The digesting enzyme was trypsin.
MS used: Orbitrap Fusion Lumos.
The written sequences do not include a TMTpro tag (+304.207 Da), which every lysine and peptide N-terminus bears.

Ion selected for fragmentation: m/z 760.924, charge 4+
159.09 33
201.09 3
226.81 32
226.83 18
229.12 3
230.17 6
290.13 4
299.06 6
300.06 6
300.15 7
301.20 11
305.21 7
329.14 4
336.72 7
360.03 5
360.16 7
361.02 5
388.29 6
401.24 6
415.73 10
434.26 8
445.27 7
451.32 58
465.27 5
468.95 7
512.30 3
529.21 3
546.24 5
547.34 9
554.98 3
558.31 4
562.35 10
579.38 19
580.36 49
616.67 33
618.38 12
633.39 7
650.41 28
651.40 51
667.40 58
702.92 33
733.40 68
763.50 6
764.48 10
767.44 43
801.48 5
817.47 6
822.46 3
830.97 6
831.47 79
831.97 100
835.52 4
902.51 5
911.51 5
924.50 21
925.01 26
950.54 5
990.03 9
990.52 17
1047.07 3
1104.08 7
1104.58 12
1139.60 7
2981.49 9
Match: EIADPAKAEQWMLDALAQK (prob. 65%); or EIADPAKAEQWMIDALAQK (prob. 25%)
Precursor neutral mass: 3039.667 Da
Peak labels (top candidate):
159.09 33 immonium W
201.09 3 int AE
226.81 32 none
226.83 18 none
229.12 3 int LD
230.17 6 none
290.13 4 none
299.06 6 none
300.06 6 none
300.15 7 int IAD
301.20 11 none
305.21 7 cleaved tag
329.14 4 int AEQ
336.72 7 none
360.03 5 none
360.16 7 int MLD
361.02 5 none
388.29 6 none
401.24 6 none
415.73 10 none
434.26 8 b1+
445.27 7 none
451.32 58 y1+
465.27 5 none
468.95 7 none
512.30 3 none
529.21 3 none
546.24 5 int WMLD
547.34 9 b2+
554.98 3 none
558.31 4 none
562.35 10 y2-NH3+
579.38 19 y2+
580.36 49 none
616.67 33 none
618.38 12 b3+
633.39 7 y3-NH3+
650.41 28 y3+
651.40 51 none
667.40 58 b7++
702.92 33 b8++
733.40 68 b4+
763.50 6 y4+
764.48 10 none
767.44 43 b9++
801.48 5 int PAKAE
817.47 6 none
822.46 3 b10-H2O++
830.97 6 none
831.47 79 b10++
831.97 100 b10++ 13C
835.52 4 none
902.51 5 none
911.51 5 none
924.50 21 b11++
925.01 26 b11++ 13C
950.54 5 none
990.03 9 b12++
990.52 17 none
1047.07 3 none
1104.08 7 b14++
1104.58 12 none
1139.60 7 b15++
2981.49 9 none